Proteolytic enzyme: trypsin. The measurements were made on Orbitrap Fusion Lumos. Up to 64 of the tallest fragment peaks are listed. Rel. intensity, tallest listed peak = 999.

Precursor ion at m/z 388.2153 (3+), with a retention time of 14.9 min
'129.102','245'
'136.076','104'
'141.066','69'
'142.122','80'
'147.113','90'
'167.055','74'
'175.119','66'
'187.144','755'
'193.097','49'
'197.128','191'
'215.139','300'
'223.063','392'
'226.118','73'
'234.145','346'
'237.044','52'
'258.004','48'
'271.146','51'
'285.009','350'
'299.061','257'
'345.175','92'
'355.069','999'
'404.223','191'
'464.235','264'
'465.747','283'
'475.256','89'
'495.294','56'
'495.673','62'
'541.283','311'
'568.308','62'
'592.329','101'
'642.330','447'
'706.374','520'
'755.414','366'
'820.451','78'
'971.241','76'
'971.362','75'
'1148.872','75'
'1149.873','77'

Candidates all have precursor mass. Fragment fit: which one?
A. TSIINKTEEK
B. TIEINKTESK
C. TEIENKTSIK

TIEINKTESK, listed as B. For the b and y ions, the match counts are 1 for A, 6 for B and 1 for C.

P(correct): 0.99
Peak assignments: y(1) = 147.113; y(2) = 234.145; y(4) = 464.235; y(5) = 592.329; y(6) = 706.374; b(2) = 215.139; y(1)-18 = 129.102; y(3)-18 = 345.175; y(8)-18^2 = 465.747; b(2)-18 = 197.128; a(2) = 187.144